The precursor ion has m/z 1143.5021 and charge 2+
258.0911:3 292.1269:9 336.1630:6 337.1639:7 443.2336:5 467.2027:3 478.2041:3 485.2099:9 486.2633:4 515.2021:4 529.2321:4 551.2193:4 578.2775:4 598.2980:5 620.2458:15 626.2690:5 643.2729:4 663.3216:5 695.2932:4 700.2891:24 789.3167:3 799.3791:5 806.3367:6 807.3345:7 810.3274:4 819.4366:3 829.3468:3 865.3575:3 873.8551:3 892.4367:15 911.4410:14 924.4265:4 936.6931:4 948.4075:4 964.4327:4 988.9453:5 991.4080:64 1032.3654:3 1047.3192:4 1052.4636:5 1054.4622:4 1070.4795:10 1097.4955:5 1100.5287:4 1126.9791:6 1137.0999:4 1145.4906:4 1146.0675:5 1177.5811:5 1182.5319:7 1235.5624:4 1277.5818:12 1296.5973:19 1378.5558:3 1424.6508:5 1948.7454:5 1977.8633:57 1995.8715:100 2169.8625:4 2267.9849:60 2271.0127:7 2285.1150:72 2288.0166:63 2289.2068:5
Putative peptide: YQPC(+57.02)AWGQPQC(+57.02)PQSIM(+15.99)YR - high, 90%
Calculated monoisotopic mass: 2284.9816 Da | Error: +3.5 ppm | Intensity explained: 29% | Cleavages seen: 7 of 17 | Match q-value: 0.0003 | From protein: EMILIN-1 (EMILIN1, Q9Y6C2) | Organism: Homo sapiens | Measured neutral mass: 2284.990 Da | Residues whose order the peaks leave open: Y1-Q2, P3-A5, G7-Q8, P9-Q10, C11-S14, M16-R18
Labelled peaks: 991.4080 [b8]; 1977.8633 [y16-NH3]; 620.2458 [b5]; 892.4367 [y7-H2O]; 1277.5818 [y10-H2O]; 1070.4795 [y8]; 485.2099 [y3]; 292.1269 [b2]; 806.3367 [b6]; 598.2980 [y4]; 1052.4636 [y8-H2O]; 988.9453 [y16-H2O²⁺]; 515.2021 [PC(+57.02)AW internal]; 789.3167 [b6-NH3]; 467.2027 [y3-H2O]

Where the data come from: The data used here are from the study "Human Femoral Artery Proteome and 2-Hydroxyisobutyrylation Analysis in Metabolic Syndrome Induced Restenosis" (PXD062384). The biological source of the sample is Homo sapiens. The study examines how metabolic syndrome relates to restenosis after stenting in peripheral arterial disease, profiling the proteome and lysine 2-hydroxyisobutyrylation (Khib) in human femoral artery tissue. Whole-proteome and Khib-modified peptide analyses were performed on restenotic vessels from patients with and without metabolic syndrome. Protease used: trypsin. Instrument: timsTOF Pro. The peak lists were processed by MaxQuant, which moves fragments of known charge to their 1+ m/z.